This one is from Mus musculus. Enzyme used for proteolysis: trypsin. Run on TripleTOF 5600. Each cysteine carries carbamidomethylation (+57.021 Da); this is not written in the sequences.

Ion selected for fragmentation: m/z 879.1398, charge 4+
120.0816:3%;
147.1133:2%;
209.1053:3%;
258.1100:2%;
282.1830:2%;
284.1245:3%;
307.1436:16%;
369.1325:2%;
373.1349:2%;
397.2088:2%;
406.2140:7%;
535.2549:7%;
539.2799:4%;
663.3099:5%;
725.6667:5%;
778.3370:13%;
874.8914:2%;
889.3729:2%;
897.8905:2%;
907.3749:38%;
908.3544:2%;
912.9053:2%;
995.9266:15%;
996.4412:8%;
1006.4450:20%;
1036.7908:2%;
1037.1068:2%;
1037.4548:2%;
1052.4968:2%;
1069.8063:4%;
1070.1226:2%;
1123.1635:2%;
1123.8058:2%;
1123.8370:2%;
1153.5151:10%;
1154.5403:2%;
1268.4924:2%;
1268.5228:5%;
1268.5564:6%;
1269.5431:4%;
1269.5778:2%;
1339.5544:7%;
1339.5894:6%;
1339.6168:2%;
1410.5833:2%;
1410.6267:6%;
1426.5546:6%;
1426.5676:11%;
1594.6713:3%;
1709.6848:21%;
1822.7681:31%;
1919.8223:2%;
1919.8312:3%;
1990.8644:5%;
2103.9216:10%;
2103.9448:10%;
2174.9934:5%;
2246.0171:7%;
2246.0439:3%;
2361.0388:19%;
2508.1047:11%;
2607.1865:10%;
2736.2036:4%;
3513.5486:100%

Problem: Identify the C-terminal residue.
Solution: Lysine, K.

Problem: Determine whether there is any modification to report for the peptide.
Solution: Yes, this peptide has oxidation on M12.

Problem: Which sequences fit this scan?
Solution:
- AHCLSEVEHDTM(ox)PADLPAIAADFVEDQEVCK | 95%

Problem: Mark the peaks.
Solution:
mz,ion
120.0816,imm(F)
147.1133,y1
209.1053,b2
258.1100,internal QE
282.1830,internal LPA
284.1245,internal PAD
307.1436,y2
369.1325,b3
373.1349,internal EDQ
397.2088,internal PADL
406.2140,y3
535.2549,y4
539.2799,internal PAIAAD
663.3099,y5
725.6667,b20^3
778.3370,y6
874.8914,parent-17^4
889.3729,y7-18
907.3749,y7
995.9266,b18^2
1006.4450,y8
1036.7908,b28^3
1052.4968,b19^2
1069.8063,b29^3
1123.1635,b30^3
1153.5151,y9
1268.5564,y10
1339.5894,y11
1410.6267,y12
1426.5676,b12
1594.6713,b14
1709.6848,b15
1822.7681,b16
1919.8223,b17
1990.8644,b18
2103.9448,b19
2174.9934,b20
2246.0171,b21
2361.0388,b22
2508.1047,b23
2607.1865,b24
2736.2036,b25
3513.5486,parent

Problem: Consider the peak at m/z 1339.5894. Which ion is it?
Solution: It is y11 at m/z 1339.5894: the last 11 residues (ADFVEDQEVCK), charge 1+.